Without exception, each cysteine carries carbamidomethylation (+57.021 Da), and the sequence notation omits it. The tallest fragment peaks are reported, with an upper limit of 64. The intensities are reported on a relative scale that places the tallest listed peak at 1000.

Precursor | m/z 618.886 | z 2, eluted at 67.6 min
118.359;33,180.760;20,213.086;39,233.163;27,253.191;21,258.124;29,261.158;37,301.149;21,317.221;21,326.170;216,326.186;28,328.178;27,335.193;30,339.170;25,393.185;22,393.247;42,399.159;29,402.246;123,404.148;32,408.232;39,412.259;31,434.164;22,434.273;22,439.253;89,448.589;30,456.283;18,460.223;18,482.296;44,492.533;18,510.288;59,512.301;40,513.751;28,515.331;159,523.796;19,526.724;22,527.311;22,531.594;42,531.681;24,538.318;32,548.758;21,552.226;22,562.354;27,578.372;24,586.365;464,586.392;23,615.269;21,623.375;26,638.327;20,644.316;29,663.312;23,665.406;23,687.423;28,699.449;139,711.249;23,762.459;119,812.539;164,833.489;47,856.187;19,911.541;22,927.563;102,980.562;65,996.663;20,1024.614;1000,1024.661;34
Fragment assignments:
  402.246 y(3)
  515.331 y(4)
  586.365 y(5)
  699.449 y(6)
  812.539 y(7)
  927.563 y(8)
  1024.614 y(9)
  562.354 y(10)++
  538.318 b(5)
  213.086 int(PD)
  326.170 int(PDL)
  439.253 int(PDLL)
  510.288 int(PDLLA)
  623.375 int(PDLLAI)
Assignment: LVPDLLAIVQR
How sure: 0.99
Modifications: none
Elemental formula: C57H101N15O15
Monoisotopic mass: 1235.7602 Da
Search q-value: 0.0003
Source protein: HEAT repeat-containing protein 1 (HEATR1, Q9H583)
Species: Homo sapiens
Measured neutral mass: 1235.757 Da
Order not fixed by the main ion series: V9-R11

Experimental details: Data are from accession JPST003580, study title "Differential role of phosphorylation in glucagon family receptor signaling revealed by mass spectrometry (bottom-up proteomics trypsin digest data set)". The sample originates from Homo sapiens. Conditions of this sample: strain: FreeStyle 293-F; material: cells; treatment: biotinylated GCGR agonist; dose: 1 µM; time: 10 min. The protease here was trypsin.